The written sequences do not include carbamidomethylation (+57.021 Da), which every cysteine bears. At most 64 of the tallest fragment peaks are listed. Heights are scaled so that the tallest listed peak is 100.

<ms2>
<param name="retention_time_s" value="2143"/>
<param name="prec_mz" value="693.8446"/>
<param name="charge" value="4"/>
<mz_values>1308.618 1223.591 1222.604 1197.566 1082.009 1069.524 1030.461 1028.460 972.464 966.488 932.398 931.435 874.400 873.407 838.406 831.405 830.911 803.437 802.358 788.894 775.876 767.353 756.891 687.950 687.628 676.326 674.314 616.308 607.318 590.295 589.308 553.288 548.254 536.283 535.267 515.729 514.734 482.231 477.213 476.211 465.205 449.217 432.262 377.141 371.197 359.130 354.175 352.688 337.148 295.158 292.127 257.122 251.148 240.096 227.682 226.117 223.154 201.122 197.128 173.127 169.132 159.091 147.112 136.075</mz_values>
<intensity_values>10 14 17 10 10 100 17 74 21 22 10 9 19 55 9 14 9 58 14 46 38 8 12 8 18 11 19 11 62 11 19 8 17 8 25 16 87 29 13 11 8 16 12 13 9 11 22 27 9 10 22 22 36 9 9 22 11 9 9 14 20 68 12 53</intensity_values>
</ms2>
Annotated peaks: {"136.075": "imm Y", "147.112": "y1", "169.132": "internal PV-CO", "197.128": "internal PV", "223.154": "a2", "226.117": "internal QP", "251.148": "b2", "257.122": "internal QQ", "292.127": "internal YQ", "295.158": "b6-H2O^2+", "352.688": "b7^2+", "354.175": "internal QQP", "482.231": "internal QQPQ", "535.267": "y10^2+", "536.283": "b5", "589.308": "b6-H2O", "590.295": "y11-H2O^2+", "607.318": "b6", "616.308": "internal PVYQQ", "674.314": "y6", "767.353": "y14-NH3^2+", "775.876": "y14^2+", "802.358": "y7", "803.437": "b8", "830.911": "y15-H2O^2+", "831.405": "y15-NH3^2+", "873.407": "y8", "966.488": "b9", "972.464": "y9", "1069.524": "y10", "1197.566": "y11", "1222.604": "b11", "1223.591": "b23-NH3^2+", "1308.618": "y12-NH3"}
Call: HIPTSAPVYQQPQQQPVAQSYGGYK
Match probability: 0.99
PTMs: none
Molecular formula: C125H186N34O38
Precursor error: -6.3 ppm
Intensity explained: 59%
Cleavages seen: 14 of 24
Source protein: LIM and SH3 domain protein 1 (LASP1, Q14847)
Protein positions: 163-187
Protein's organism: Homo sapiens
Observed mass: 2771.349 Da
Peptide ends: one end was not made by the enzyme
Order taken from the database: H1-I2, P3-S5, P12-Q14, S20-Y24

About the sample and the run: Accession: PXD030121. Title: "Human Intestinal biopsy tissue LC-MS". This sample is of Homo sapiens origin. Sample conditions: material: colon biopsy tissue; clinical group: severe ulcerative colitis; treatment: none (no infliximab history). The protease used was trypsin. How were the spectra acquired? On Orbitrap Exploris 480, using HCD.